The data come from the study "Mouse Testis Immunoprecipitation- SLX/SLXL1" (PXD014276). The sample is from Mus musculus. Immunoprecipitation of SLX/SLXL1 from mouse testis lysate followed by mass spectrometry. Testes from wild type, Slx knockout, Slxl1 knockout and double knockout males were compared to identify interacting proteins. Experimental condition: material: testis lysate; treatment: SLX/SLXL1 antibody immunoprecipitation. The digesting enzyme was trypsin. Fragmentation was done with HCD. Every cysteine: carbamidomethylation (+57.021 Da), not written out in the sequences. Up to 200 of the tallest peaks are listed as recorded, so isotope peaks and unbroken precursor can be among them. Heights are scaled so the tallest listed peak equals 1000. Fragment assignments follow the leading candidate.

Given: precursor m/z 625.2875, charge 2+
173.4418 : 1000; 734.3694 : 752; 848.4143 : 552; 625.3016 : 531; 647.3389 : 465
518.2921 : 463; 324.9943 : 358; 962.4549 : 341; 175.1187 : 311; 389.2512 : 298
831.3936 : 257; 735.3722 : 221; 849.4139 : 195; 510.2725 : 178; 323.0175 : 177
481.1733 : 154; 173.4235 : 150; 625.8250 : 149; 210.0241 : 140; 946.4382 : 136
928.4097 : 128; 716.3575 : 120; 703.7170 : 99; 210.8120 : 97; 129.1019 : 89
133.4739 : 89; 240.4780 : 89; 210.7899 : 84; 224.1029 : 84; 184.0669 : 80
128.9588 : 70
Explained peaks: 734.3694 [y6] | 848.4143 [y7] | 647.3389 [y5] | 518.2921 [y4] | 962.4549 [y8] | 175.1187 [y1] | 389.2512 [y3] | 831.3936 [y7-NH3] | 735.3722 [y6 iso1] | 849.4139 [y7 iso1] | 716.3575 [y6-H2O]
Potential peptides:
  EGTNNSEETLR (prob. 0.99)
PTMs: none
Molecular formula: C48H80N16O23
Calculated monoisotopic mass: 1248.5582 Da
Intensity explained: 51%
Bonds covered: 7 of 10
Source protein: Serine/threonine-protein kinase 31 (Stk31, Q99MW1)
Species: Mus musculus